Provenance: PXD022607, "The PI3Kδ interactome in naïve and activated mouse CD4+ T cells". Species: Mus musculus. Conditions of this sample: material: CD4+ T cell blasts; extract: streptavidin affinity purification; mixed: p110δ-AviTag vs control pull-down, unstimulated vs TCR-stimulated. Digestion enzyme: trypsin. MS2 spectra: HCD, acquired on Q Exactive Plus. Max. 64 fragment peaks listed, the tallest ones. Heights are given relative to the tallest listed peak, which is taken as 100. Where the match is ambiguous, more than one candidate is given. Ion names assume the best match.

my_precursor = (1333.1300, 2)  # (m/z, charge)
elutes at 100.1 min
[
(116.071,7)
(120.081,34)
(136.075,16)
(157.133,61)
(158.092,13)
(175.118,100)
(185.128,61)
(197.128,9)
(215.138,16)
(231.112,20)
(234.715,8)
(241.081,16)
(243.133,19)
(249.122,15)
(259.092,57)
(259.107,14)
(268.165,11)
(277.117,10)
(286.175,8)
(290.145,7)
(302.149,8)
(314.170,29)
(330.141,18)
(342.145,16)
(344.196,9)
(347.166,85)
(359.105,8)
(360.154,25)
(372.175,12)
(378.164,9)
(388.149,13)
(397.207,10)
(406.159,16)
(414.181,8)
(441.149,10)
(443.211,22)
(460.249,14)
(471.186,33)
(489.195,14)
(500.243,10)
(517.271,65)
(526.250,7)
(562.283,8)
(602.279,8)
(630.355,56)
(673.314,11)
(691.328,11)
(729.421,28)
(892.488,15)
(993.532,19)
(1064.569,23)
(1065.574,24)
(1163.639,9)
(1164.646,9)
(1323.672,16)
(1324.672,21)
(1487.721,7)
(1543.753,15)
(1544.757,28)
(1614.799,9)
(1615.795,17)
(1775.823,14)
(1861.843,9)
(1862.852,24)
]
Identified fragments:
  175.118 y1 +R
  290.145 y2 +D
  347.166 y3 +G
  460.249 y4 +I
  517.271 y5 +G
  630.355 y6 +L
  729.421 y7 +V
  892.488 y8 +Y
  993.532 y9 +T
  1064.569 y10 +A
  1163.639 y11 +V
  1323.672 y12 +C[Carbamidomethyl]
  1543.753 y14 +GY
  1614.799 y15 +A
  1861.843 y17 +SC[Carbamidomethyl]
  185.128 b2 +AI
  314.170 b3 +E
  443.211 b4 +E
  691.328 b6 +FT
  158.092 y1-17
  330.141 y3-17
  500.243 y5-17
  673.314 b6-18
  157.133 a2
  286.175 a3
  197.128 internal TL-18
  215.138 internal TL
  231.112 internal FT-18
  241.081 internal EE-18
  243.133 internal IE
  249.122 internal FT
  259.092 internal EE
  259.107 internal EF-18
  277.117 internal EF
  360.154 internal EFT-18
  372.175 internal IEE
  378.164 internal EFT
  388.149 internal EEF-18
  406.159 internal EEF
  120.081 imm F
  136.075 imm Y
  1065.574 y10 M+1
  1164.646 y11 M+1
  1324.672 y12 M+1
  1544.757 y14 M+1
  1615.795 y15 M+1
Rank 1: AIEEFTLSC[Carbamidomethyl]AGYC[Carbamidomethyl]VATYVLGIGDR
Chance of being right: 0.99
PTMs: carbamidomethylation on C9 and carbamidomethylation on C13 | Chemical formula: C117H181N29O38S2 | Calculated monoisotopic mass: 2664.2564 Da | Precursor error: -4.1 ppm | Explained intensity: 84% | Bond coverage: 19 of 23 | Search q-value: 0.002 | Order not fixed by the main ion series: A1-I2, F5-T6, S8-C9, G11-Y12